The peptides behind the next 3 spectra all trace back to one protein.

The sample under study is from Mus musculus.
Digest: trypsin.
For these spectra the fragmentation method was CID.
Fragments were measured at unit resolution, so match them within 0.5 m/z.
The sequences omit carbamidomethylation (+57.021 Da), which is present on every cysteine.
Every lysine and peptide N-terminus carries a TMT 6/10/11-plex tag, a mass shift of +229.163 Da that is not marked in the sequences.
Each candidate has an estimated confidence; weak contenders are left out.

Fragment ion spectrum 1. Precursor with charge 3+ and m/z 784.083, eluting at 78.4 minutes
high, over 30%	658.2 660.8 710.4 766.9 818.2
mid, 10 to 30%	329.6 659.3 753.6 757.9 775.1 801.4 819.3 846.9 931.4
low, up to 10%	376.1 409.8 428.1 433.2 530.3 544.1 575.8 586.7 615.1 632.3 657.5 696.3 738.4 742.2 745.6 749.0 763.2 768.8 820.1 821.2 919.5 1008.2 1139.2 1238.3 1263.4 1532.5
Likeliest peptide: TCETVVACLGVLCPQGK (0.99)
Peak labels:
mz,ion
376.1,y1
433.2,y2
658.2,y4
329.6,y4++
818.2,y5
409.8,y5++
931.4,y6
919.5,b6
575.8,b8++
1263.4,b9
632.3,b9++
660.8,b10++
710.4,b11++
1532.5,b12
766.9,b12++
846.9,b13++
801.4,y5-NH3
757.9,b12-H2O++
659.3,y4 iso1
819.3,y5 iso1

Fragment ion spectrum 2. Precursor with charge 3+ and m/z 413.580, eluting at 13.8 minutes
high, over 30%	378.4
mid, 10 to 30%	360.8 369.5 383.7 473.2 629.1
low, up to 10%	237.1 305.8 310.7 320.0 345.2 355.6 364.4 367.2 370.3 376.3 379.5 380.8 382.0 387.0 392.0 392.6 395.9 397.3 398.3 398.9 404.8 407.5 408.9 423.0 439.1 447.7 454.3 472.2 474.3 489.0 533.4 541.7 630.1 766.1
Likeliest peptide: DQGVHPK (0.99)
Peak labels:
mz,ion
376.3,y1
305.8,y3++
355.6,y4++
447.7,y6++
345.2,b1
629.1,b4
383.7,y5++ or b5++
473.2,y2 or b2
407.5,p-H2O+++
630.1,b4 iso1

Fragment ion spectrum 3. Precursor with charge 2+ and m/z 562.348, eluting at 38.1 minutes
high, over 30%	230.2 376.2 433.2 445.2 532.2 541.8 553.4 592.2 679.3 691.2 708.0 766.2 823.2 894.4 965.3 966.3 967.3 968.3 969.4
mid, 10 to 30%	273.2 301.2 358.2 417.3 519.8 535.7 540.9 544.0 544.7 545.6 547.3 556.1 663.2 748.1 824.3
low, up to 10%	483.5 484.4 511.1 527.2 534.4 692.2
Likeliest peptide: AGSFVGK (0.99)
Peak labels:
mz,ion
376.2,y1
433.2,y2
532.2,y3
679.3,y4
766.2,y5
823.2,y6
301.2,b1
445.2,b3
592.2,b4
691.2,b5
748.1,b6
273.2,a1
417.3,a3
663.2,a5
358.2,b2 or y1-H2O
553.4,p-H2O++
692.2,b5 iso1
824.3,y6 iso1

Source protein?
Protocadherin Fat 4 (Fat4, Q2PZL6).